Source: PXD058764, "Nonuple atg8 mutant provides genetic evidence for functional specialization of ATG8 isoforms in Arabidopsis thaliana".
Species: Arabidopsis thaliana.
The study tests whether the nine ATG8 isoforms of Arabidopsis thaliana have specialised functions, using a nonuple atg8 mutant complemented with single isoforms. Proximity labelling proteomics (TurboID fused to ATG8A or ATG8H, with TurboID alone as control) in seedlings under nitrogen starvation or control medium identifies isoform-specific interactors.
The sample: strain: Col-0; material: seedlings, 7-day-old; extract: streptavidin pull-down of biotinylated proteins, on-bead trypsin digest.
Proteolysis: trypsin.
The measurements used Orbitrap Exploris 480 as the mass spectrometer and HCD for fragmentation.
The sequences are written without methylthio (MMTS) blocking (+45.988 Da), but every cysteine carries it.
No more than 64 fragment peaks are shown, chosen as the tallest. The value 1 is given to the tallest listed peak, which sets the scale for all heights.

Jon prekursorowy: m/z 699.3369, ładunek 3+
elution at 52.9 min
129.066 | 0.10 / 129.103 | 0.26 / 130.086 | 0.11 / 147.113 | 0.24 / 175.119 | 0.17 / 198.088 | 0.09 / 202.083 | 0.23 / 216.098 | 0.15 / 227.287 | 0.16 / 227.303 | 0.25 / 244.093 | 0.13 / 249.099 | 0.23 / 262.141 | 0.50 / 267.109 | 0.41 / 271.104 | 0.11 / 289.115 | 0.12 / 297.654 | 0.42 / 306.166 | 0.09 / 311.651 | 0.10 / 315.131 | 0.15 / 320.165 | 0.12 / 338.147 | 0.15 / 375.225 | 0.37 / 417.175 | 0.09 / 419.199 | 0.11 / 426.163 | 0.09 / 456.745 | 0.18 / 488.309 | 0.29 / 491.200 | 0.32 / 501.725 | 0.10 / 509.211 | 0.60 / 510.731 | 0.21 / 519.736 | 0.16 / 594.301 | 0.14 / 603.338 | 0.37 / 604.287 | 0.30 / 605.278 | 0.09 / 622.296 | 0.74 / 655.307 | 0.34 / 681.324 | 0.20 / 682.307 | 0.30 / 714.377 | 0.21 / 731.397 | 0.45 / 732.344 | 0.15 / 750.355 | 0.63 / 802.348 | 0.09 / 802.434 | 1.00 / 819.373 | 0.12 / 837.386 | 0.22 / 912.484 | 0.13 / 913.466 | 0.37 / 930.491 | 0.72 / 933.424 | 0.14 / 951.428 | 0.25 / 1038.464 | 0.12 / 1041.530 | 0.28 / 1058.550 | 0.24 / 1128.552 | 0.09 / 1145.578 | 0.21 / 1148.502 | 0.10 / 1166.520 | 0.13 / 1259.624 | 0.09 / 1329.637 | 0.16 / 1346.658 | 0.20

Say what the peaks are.
147.11: y1, 262.14: y2, 375.23: y3, 488.31: y4, 603.34: y5, 731.40: y6, 802.43: y7, 930.49: y8, 1058.55: y9, 1145.58: y10, 1259.62: y11, 1346.66: y12, 267.11: b2, 338.15: b3, 198.09: b4++, 509.21: b5, 622.30: b6, 311.65: b6++, 750.36: b7, 837.39: b8, 419.20: b8++, 951.43: b9, 1038.46: b10, 519.74: b10++, 1166.52: b11, 129.10: y1-H2O, 130.09: y1-NH3, 912.48: y8-H2O, 913.47: y8-NH3, 456.75: y8-H2O++, 1041.53: y9-NH3, 1128.55: y10-NH3, 1329.64: y12-NH3, 249.10: b2-H2O, 491.20: b5-H2O, 604.29: b6-H2O, 732.34: b7-H2O, 819.37: b8-H2O, 933.42: b9-H2O, 510.73: b10-H2O++, 1148.50: b11-H2O, 594.30: a6, 129.07: int. AG, 202.08: int. SN, 216.10: int. QS, 244.09: int. QD, 271.10: int. SNS-H2O, 289.12: int. SNS, 315.13: int. AQD, 417.18: int. QSNS

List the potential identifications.
EHAGNIQSNSQQAQDLLDK
How sure: 99%

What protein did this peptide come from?
DExH-box ATP-dependent RNA helicase DExH2 (NIH, F4IDQ6), residues 529 to 547 (other genes whose proteins hold it: 2).

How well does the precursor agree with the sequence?
Calculation gives m/z 699.3383, hence an error of -2.0 ppm.